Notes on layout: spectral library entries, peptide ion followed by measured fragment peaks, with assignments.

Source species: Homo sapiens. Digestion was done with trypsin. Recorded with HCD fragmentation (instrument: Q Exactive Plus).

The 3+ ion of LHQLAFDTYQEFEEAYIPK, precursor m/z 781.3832
  101.071 / 1101 imm Q
  102.055 / 535 imm E
  110.072 / 572 imm H
  119.049 / 558
  120.081 / 4387 imm F
  129.102 / 1143 y1-H2O
  130.086 / 500 y1-NH3
  136.076 / 9937 imm Y
  147.113 / 1775 y1
  181.097 / 475
  217.082 / 391 int DT
  226.155 / 1409 y2-H2O
  237.123 / 833
  241.081 / 737
  242.150 / 443 int QL
  244.165 / 10000 y2
  249.123 / 698 int EF-CO
  251.150 / 1750 b2
  258.108 / 1129 int QE
  259.087 / 392
  263.103 / 551 int FD
  266.125 / 442 int HQ
  277.118 / 997 int EF
  292.129 / 942 int YQ
  312.119 / 348 int EEA-H2O
  330.129 / 891 int EEA
  346.139 / 570 int FDT-H2O
  357.249 / 1620 y3
  364.150 / 782 int FDT
  379.208 / 1938 b3
  388.150 / 474 int EFE-H2O
  406.160 / 789 int EFE
  407.206 / 350
  450.246 / 462 int HQLA
  463.740 / 843 b8^2
  477.189 / 471
  492.293 / 1183 b4
  493.195 / 578 int EEAY
  517.195 / 399
  520.313 / 578 y4
  563.330 / 2106 b5
  591.351 / 729 y5
  618.301 / 438 y10-H2O^2
  640.259 / 640
  673.823 / 473 b11^2
  710.399 / 1487 b6
  717.273 / 520
  720.394 / 1022 y6
  753.344 / 346
  769.298 / 535
  825.424 / 1395 b7
  849.434 / 1255 y7
  908.462 / 1731 b8-H2O
  926.473 / 1915 b8
  993.595 / 594
  994.588 / 757
  996.504 / 1445 y8
  1071.529 / 586 b9-H2O
  1089.535 / 932 b9
  1125.547 / 1246 y9
  1217.597 / 518 b10
  1236.578 / 515 y10-NH3
  1253.603 / 511 y10
  1346.638 / 735 b11
How sure: secure, 99%